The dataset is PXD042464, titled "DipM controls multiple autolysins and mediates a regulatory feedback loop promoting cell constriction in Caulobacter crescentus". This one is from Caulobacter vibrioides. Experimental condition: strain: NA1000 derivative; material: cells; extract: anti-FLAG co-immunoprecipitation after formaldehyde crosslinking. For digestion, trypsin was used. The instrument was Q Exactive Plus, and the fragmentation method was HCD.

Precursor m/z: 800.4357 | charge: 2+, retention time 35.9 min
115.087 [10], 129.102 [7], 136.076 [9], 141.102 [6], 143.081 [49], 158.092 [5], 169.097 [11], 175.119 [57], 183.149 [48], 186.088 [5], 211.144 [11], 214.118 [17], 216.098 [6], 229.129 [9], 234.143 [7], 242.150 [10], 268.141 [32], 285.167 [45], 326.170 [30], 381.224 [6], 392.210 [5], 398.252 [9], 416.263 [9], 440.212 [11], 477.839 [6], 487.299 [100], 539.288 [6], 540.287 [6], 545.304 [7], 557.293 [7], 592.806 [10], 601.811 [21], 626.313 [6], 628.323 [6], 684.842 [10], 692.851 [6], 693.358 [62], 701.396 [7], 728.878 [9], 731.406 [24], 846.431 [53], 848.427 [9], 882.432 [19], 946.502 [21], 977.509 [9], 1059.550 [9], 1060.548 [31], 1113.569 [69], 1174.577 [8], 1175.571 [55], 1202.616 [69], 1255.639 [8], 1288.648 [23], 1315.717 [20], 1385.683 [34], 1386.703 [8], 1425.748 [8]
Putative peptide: AGRIPQFEVDAAVAR
Match confidence: 99%
Modified residues: none
Calculated mass: 1598.8529 Da
Error: +2.5 ppm
Share of listed intensity explained: 50%
Backbone bonds with an ion: 8 of 14
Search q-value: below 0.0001
Protein match: beta-glucosidase (CCNA_03149, A0A0H3CBJ4)
Taxon: Caulobacter vibrioides
Precursor neutral mass: 1598.857 Da
Order taken from the database: A1-R3, P5-Q6, F7-E8, V9-D10, V13-A14
Fragment matches:
158.092 y1-NH3
175.119 y1
183.149 int(IP-CO)
211.144 int(IP)
229.129 y2-NH3
242.150 int(AAV)
268.141 b3-NH3
285.167 b3
381.224 b4-NH3
398.252 b4
416.263 y4
487.299 y5
557.293 b10++
592.806 b11++
601.811 y11++
628.323 b12++
701.396 y7
977.509 y9
1113.569 b10
1202.616 y11
1255.639 b12
1315.717 y12
1425.748 b14
Apparently also in the isolation window: AAAPLDNVDSVELQR/2 at m/z 799.41, with b2 143.081, b3 214.118, y4 545.304, y6 731.406, y7 846.431, y9 1059.550, y10 1174.577